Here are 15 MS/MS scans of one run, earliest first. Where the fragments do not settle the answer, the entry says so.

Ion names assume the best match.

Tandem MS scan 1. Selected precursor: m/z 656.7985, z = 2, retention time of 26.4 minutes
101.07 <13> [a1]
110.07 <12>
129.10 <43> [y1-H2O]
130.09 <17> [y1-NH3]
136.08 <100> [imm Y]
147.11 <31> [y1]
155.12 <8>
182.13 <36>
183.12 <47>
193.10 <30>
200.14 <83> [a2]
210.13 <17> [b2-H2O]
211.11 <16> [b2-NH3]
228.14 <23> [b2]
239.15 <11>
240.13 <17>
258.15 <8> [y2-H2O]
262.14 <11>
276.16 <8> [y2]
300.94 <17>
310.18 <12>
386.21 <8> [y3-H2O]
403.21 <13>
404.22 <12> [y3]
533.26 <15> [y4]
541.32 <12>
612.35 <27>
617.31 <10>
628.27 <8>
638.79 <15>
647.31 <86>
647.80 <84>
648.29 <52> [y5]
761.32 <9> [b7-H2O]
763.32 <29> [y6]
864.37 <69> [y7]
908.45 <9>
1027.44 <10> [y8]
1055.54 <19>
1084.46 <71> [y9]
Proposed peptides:
1) QVGYTDDEQEK isolated at M+1 | 0.99

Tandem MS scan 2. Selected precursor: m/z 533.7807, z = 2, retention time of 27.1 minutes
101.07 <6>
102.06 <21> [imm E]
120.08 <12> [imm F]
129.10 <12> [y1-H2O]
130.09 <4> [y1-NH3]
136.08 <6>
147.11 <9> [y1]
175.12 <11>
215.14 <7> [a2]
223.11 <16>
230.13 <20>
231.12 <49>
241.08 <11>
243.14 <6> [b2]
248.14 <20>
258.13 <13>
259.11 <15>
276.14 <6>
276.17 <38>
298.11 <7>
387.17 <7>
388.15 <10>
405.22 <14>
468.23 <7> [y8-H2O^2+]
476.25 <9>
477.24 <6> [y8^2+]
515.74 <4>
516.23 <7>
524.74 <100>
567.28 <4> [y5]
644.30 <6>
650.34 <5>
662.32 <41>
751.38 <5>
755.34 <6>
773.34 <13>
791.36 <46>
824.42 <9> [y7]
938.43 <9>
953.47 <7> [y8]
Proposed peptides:
1) IEEKFDSAK | 0.65
2) none of these | 0.35

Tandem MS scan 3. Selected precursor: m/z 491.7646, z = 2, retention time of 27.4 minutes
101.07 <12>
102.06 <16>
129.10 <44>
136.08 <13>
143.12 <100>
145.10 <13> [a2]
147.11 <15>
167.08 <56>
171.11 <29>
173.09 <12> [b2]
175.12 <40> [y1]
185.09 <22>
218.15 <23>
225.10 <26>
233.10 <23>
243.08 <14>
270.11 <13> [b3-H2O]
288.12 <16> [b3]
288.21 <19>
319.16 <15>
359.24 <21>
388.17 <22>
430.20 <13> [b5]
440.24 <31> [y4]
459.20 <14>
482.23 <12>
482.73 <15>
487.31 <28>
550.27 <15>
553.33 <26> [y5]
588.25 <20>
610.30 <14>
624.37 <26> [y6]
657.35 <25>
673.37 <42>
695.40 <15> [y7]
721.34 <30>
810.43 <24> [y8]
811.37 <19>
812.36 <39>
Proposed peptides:
1) ATDAAIAHGR | 0.99

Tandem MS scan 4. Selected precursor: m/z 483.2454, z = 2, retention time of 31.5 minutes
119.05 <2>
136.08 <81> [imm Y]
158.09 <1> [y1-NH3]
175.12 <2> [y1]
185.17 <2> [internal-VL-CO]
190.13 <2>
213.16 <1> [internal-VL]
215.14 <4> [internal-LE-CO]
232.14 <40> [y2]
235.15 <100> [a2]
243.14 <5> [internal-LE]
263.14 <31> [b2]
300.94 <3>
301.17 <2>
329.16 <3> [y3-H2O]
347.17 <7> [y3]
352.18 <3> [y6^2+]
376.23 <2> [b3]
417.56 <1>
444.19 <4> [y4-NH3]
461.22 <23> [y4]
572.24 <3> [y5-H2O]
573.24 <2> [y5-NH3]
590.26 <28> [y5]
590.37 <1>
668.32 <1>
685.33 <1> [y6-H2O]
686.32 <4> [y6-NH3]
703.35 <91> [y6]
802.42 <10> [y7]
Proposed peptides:
1) YVLENN[Deamidated]GR | 0.99

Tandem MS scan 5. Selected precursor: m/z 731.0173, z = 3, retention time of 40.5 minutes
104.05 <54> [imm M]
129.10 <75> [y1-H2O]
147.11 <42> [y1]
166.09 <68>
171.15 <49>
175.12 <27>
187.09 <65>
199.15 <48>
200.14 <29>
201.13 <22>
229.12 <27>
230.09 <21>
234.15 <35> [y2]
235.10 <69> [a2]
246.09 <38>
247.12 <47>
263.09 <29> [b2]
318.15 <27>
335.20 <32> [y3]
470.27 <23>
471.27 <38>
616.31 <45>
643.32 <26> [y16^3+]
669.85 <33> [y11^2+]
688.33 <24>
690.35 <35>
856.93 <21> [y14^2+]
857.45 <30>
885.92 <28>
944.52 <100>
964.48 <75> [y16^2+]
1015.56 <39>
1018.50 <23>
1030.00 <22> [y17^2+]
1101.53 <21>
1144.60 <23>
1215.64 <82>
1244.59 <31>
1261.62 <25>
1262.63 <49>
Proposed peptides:
1) MMSQDMKPYRDEMVITSK isolated at M+1 | 0.90

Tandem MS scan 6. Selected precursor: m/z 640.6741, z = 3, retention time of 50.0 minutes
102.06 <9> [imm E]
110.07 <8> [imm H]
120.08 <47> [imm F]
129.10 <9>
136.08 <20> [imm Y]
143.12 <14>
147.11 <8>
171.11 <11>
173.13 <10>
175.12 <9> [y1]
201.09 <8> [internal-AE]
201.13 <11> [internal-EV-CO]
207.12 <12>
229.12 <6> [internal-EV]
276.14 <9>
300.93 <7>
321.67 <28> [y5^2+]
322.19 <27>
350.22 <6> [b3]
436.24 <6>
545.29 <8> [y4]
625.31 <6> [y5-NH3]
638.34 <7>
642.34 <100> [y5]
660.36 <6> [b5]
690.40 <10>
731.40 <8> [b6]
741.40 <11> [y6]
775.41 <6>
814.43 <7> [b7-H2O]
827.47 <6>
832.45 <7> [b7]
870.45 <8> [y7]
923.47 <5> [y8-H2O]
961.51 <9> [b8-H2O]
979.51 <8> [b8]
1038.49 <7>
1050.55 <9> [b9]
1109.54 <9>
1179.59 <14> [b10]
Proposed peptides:
1) VLHFYATFAEVPNQQR | 0.99

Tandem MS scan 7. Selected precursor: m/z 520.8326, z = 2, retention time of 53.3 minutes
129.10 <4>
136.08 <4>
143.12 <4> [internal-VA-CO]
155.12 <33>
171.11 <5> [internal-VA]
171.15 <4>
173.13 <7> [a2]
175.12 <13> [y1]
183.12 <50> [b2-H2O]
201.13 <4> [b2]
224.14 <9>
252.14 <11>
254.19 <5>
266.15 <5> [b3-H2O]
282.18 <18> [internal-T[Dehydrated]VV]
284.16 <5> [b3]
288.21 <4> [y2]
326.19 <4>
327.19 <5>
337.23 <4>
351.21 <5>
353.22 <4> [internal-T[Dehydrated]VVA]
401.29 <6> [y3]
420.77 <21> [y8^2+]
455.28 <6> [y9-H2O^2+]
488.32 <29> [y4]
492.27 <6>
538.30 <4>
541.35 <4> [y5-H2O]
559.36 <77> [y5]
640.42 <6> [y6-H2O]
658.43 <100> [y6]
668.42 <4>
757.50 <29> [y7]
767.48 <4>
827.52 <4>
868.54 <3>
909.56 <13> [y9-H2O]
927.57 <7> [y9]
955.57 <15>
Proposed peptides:
1) LST[Dehydrated]VVASILR | 0.80
2) LS[Dehydrated]TVVASILR | 0.10
The doubt is over which residue is modified.

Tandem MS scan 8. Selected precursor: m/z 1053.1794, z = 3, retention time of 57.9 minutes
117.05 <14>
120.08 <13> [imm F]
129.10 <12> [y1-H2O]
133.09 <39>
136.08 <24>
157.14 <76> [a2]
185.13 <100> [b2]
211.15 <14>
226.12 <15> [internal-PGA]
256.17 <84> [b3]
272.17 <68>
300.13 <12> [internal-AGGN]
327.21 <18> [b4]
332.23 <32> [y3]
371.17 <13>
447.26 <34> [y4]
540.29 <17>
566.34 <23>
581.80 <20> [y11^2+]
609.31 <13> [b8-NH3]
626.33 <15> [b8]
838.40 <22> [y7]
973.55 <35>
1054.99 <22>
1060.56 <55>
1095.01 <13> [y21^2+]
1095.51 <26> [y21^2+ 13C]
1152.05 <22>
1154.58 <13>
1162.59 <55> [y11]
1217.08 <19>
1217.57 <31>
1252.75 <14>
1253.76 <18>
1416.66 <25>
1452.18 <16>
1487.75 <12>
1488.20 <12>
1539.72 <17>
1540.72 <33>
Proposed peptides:
1) ALAAGGNAVMLGSMFSGTEETPGAVFEDN[Deamidated]GKK | 0.90

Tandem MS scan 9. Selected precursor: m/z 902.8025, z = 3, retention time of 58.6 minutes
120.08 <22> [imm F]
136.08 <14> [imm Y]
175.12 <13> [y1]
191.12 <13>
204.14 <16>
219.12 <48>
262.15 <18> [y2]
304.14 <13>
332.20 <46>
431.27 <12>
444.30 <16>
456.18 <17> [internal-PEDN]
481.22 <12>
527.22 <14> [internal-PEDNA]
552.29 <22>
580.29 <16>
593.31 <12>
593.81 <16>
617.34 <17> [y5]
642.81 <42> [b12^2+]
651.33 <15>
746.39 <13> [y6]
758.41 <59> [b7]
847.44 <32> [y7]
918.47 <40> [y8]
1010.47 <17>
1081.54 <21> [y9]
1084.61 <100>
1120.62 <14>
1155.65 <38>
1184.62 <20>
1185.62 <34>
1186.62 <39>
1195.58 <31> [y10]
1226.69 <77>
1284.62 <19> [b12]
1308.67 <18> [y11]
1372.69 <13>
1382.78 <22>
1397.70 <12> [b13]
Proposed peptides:
1) HFGIGFVPEDNALLNYATEQNISR isolated at M+1 | 0.90

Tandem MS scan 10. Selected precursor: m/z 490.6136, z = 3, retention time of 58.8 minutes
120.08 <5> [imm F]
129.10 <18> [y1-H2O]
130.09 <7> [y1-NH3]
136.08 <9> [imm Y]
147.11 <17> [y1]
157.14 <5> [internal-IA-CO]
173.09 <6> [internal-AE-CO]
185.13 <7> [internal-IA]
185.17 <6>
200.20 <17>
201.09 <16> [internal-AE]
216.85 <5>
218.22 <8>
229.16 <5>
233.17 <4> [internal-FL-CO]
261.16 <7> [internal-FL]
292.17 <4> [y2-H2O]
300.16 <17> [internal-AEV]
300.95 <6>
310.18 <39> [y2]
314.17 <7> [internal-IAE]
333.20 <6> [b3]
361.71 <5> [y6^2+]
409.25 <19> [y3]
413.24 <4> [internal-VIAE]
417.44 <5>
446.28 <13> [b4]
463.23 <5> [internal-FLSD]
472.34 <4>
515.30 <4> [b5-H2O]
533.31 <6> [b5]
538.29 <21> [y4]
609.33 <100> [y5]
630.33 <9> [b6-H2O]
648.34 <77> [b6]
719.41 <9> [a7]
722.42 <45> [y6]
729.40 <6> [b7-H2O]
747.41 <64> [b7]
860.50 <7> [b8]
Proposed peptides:
1) KGFLSDVIAEVYK isolated at M+1 | 0.99

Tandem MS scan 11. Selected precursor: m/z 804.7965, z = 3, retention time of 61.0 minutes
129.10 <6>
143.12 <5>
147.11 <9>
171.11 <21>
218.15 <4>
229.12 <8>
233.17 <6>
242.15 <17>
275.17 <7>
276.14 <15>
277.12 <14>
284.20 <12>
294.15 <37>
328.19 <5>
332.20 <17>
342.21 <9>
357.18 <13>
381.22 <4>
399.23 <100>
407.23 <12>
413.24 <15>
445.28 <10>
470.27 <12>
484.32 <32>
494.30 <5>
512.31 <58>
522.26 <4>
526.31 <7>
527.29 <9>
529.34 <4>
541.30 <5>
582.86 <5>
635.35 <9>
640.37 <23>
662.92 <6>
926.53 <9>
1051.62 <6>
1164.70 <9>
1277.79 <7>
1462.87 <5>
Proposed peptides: unidentified

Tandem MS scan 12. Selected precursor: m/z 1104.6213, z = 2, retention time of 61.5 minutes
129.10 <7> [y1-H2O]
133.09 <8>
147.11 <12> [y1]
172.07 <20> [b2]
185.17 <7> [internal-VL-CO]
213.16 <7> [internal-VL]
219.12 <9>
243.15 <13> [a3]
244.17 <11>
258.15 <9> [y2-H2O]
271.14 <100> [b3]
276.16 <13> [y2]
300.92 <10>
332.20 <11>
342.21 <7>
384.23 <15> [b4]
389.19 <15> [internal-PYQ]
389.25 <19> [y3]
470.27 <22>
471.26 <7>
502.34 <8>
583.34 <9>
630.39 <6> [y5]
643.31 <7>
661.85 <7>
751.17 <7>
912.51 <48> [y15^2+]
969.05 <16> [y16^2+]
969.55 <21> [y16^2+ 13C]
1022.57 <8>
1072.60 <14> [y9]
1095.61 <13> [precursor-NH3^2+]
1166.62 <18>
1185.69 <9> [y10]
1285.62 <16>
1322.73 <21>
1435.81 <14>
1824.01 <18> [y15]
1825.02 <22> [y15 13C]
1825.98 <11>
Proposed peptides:
1) NGVLPYQLHLAELEQIIEK isolated at M+1 | 0.99

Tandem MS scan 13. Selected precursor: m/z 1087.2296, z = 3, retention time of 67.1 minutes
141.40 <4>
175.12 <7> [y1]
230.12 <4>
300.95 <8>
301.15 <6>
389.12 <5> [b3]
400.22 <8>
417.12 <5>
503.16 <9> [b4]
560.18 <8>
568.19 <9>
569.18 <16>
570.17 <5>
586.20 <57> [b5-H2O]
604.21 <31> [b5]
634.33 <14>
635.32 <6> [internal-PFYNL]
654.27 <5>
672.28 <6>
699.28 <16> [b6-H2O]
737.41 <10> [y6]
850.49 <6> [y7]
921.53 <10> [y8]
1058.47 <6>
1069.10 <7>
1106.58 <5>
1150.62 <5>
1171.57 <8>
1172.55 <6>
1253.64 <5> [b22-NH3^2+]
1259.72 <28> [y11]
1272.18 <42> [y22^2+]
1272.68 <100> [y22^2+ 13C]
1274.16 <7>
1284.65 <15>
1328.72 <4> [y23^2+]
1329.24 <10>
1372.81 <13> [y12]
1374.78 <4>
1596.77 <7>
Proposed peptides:
1) [Formyl]-MDNNTLPFYNLNDGHILPQIALGTYQIR | 0.40
2) none of these | 0.60

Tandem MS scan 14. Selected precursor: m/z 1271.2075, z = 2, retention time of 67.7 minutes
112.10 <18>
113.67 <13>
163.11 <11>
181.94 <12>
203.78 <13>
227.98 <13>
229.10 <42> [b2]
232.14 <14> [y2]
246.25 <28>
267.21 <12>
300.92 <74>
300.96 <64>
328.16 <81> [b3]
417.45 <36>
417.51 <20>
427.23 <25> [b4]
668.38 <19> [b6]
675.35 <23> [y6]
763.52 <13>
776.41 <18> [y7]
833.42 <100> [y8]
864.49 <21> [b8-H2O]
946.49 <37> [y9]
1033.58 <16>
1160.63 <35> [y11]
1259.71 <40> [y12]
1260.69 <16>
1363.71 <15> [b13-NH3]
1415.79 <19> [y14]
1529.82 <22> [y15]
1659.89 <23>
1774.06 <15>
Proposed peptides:
1) NNVVQLTLENGVVTLIGTSQEVGR isolated at M+1 | 0.95

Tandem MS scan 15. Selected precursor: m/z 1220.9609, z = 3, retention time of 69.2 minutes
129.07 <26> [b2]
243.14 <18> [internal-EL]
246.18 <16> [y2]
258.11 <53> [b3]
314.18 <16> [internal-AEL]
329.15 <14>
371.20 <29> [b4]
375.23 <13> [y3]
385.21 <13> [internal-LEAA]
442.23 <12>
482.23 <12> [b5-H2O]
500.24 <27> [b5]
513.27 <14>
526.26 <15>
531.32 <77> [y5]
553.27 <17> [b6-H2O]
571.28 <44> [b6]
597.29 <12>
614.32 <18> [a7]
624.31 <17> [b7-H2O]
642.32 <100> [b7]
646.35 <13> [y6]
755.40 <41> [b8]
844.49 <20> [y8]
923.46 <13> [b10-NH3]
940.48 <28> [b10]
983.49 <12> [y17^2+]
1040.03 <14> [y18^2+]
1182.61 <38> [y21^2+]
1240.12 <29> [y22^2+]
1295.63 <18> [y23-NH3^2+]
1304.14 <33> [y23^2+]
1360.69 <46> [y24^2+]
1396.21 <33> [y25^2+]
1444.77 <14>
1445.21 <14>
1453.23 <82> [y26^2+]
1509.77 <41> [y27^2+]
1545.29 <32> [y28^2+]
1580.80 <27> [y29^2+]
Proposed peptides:
1) GAELEAAINALQDGEVLMVENTRFEDVVDGVEVK isolated at M+1 | 0.99

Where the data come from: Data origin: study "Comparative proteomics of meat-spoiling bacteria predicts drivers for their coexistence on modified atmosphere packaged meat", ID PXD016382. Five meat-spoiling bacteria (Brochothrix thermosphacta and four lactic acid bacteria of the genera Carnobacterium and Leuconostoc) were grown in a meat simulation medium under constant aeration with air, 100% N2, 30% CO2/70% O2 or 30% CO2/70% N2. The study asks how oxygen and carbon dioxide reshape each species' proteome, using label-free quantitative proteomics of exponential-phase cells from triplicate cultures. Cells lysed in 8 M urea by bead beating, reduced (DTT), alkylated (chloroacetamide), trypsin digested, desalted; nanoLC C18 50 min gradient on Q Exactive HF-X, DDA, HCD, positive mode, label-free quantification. Experimental condition: material: bacterial cells; medium: meat simulation medium; time: exponential growth phase. Proteins were subjected to digestion with trypsin. MS/MS on Q Exactive HF-X, fragmentation by HCD.